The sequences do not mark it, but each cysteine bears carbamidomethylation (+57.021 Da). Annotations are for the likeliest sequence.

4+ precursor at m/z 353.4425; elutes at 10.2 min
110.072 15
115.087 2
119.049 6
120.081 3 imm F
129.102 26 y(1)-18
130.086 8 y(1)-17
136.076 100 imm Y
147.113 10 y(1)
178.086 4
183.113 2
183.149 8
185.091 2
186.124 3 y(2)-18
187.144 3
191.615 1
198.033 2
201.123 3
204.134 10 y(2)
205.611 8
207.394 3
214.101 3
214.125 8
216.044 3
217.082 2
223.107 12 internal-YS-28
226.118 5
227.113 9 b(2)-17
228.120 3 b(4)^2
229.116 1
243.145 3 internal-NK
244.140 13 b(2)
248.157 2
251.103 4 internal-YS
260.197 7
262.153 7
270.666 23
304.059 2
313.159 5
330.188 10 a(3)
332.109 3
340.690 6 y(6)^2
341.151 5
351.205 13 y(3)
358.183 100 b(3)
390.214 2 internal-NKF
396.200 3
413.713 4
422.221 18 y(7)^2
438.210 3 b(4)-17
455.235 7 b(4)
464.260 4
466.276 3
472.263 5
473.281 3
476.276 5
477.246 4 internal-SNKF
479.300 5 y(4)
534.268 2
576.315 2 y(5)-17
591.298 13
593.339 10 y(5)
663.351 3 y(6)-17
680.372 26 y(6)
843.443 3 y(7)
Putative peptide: SRNPIYSNKFGK
Confidence in the match: 99%
Alternatives: nothing close
Modified residues: none
Chemical formula: C63H99N19O18
Calculated mass: 1409.7415 Da
Matched intensity: 70%

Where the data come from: The proteins underwent trypsin digestion. Spectra were acquired by HCD fragmentation; the instrument was Q Exactive HF.